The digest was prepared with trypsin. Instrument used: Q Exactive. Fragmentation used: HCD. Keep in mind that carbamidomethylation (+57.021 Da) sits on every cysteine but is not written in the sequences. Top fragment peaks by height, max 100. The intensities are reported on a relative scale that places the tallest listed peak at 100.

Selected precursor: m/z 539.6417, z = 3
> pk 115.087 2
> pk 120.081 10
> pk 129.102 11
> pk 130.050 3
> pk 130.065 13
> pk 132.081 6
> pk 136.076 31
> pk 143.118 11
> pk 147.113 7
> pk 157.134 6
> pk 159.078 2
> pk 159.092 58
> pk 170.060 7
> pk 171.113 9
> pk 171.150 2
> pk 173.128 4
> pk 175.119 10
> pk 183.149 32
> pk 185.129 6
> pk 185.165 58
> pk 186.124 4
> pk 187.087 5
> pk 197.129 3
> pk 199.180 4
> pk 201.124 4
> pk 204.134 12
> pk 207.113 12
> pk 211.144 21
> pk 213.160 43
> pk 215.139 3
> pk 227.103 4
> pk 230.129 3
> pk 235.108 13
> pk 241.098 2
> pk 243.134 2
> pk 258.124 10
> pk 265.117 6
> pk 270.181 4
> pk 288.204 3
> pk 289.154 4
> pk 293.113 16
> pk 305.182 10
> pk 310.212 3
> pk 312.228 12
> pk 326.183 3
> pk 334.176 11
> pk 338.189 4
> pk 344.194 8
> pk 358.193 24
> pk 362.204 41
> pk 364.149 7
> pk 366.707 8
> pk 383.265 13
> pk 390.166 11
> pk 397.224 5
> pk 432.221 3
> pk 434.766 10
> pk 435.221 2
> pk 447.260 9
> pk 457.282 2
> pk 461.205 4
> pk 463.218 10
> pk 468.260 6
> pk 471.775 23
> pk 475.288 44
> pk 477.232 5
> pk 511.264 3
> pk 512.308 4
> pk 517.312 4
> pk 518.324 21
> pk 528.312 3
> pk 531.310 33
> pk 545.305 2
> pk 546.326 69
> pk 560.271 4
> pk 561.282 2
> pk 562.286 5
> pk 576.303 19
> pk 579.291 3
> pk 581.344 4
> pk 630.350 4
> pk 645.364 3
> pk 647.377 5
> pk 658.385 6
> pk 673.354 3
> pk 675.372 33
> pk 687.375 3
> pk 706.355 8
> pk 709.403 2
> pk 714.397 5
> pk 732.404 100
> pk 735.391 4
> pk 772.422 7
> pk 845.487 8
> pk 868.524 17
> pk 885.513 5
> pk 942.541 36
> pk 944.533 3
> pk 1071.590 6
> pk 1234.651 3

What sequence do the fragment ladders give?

The precursor at m/z 539.6417 with charge 3+ has a neutral mass of 1615.903 Da.

y ions in order from the C-terminus, measured from water plus a proton (19.018):
y1 147.113: +128.095 = K
y2 204.134: +57.021 = G
y3 305.182: +101.048 = T
y4 362.204: +57.022 = G
y5 475.288: +113.084 = L/I
y7 732.404: +257.116 = tentatively A + W, or E + Q, order unknown
y8 845.487: +113.083 = L/I
y9 942.541: +97.054 = P
y11 1234.651: +292.110 = tentatively E + Y, order unknown
MH+ minus the last y ion: 382.26 = a gap of unknown composition

The b ions, taken from the N-terminus, build up from a proton (1.007):
b2 213.160: +212.153 = tentatively L/I + V, order unknown
b3 312.228: +99.068 = V
b4 383.265: +71.037 = A
b5 546.326: +163.061 = Y
b6 675.372: +129.046 = E
b7 772.422: +97.050 = P
b8 885.513: +113.091 = L/I
b9 1071.590: +186.077 = W

Given the precursor mass, the b ion at 1071.590 and the y ion at 475.288 break bonds that are 71.04 apart: A

Combined: [gap 212.153]VAYEPLWALGTGK. These steps give only the mass of each gap. Mass does not tell L from I, so L stands for either.

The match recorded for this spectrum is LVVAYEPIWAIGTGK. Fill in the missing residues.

212.153: LV, 212.152 by calculation
The whole peptide comes to 1615.897 Da, against 1615.903 measured.

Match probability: 0.99
Annotation:
732.404 → y7
546.326 → b5
159.092 → imm(W)
185.165 → a2
475.288 → y5
213.160 → b2
362.204 → y4
942.541 → y9
675.372 → b6
183.149 → int(PI-CO)
136.076 → imm(Y)
358.193 → y7-NH3 2+
471.775 → y9 2+
211.144 → int(PI)
293.113 → int(YE)
235.108 → int(AY)
383.265 → b4
204.134 → y2
207.113 → int(AY-CO)
312.228 → b3
129.102 → y1-H2O
143.118 → int(VA-CO)
390.166 → int(YEP)
334.176 → int(VAY)
463.218 → int(VAYE)
258.124 → int(WA)
305.182 → y3
171.113 → int(VA)
366.707 → y7 2+
845.487 → y8
344.194 → y4-H2O
772.422 → b7
147.113 → y1
364.149 → int(AYE)
265.117 → int(YE-CO)
468.260 → int(PIWA)
1071.590 → b9
185.129 → int(AI)
157.134 → int(AI-CO)
714.397 → y7-H2O
647.377 → a6
885.513 → b8
397.224 → int(PIW)
227.103 → int(EP)
186.124 → y2-H2O
461.205 → int(AYEP)
581.344 → int(PIWAI)
270.181 → int(VVA)
230.129 → int(WA-CO)
1234.651 → y11
457.282 → y5-H2O
159.078 → int(GT)